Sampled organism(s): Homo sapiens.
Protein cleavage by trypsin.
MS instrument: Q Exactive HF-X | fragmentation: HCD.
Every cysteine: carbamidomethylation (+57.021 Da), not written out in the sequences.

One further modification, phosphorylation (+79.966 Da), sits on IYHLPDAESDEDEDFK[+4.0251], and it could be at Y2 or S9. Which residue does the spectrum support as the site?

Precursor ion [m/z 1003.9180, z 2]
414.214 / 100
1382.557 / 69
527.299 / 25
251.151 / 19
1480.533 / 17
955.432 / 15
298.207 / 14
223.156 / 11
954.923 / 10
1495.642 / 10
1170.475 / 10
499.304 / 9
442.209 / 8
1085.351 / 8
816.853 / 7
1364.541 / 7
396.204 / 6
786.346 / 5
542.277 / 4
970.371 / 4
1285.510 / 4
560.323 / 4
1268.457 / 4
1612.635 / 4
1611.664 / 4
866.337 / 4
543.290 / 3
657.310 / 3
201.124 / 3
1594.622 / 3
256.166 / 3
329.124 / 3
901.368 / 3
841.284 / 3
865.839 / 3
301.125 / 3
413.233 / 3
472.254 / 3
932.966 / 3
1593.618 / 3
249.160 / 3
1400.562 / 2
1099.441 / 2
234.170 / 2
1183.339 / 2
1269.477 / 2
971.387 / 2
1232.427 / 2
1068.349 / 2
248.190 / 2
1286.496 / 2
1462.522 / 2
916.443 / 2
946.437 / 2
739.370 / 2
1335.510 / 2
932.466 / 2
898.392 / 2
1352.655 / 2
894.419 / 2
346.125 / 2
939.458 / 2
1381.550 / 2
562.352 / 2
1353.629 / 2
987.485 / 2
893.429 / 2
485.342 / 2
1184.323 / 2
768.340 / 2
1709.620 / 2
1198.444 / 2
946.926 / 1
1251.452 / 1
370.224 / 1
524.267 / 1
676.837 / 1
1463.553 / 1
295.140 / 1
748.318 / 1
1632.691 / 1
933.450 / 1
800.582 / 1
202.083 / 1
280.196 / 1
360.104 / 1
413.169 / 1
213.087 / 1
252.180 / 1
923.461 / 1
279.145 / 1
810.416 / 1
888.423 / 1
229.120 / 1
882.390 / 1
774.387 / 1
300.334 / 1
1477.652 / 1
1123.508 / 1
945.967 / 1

So it is S9: IYHLPDAES[+79.9663]DEDEDFK[+4.0251]. b3 at 414.214, b4 at 527.299 and y12 at 1480.533 will fit S9 but will not fit Y2.

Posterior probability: 99%
Peak assignments:
y2	298.207
y3	413.233
y4	542.277
y5	657.310
y6	786.346
y7	901.368
y10	1268.457
y12	1480.533
y13	1593.618
y14^2	865.839
b3	414.214
b4	527.299
b7	810.416
b8	939.458
b14	1709.620
y2-H2O	280.196
y4-H2O	524.267
y6-H2O	768.340
y9-H3PO4	1099.441
y10-H3PO4	1170.475
y11-H3PO4	1285.510
y12-H3PO4	1382.557
y12-H2O	1462.522
y13-H3PO4	1495.642
y13-H3PO4^2	748.318
y14-H3PO4	1632.691
y14-H3PO4^2	816.853
y15-H3PO4^2	898.392
b3-H2O	396.204
b10-H3PO4	1123.508
a2	249.160
a4	499.304
p-H3PO4^2	954.923
int PD	213.087
int HL-CO	223.156
int HL	251.151
int DED	360.104
int PDAE	413.169
y14^2 isotope	866.337
p-H3PO4^2 isotope	955.432
y13 isotope	1594.622